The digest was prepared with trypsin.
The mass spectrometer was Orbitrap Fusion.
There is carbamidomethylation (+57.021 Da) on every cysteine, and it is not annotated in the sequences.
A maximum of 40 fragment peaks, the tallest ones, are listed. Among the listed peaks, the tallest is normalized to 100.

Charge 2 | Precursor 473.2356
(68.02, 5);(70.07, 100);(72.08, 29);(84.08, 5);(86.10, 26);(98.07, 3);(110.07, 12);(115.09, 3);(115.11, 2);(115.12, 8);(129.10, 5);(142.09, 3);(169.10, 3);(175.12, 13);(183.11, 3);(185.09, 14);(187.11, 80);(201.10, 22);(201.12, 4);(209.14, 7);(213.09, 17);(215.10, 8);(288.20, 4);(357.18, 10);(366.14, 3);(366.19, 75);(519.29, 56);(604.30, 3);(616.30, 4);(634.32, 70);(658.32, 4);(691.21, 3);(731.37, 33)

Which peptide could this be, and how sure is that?
DVPDGSSIR
Reliability: 99%

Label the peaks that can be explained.
175.12 = y1; 288.20 = y2; 519.29 = y5; 634.32 = y6; 731.37 = y7; 366.19 = y7^2; 215.10 = b2; 616.30 = y6-H2O; 357.18 = y7-H2O^2; 187.11 = a2; 183.11 = int(SI-H2O); 185.09 = int(PD-CO); 201.12 = int(SI); 213.09 = int(PD); 70.07 = imm(P); 72.08 = imm(V); 86.10 = imm(L/I)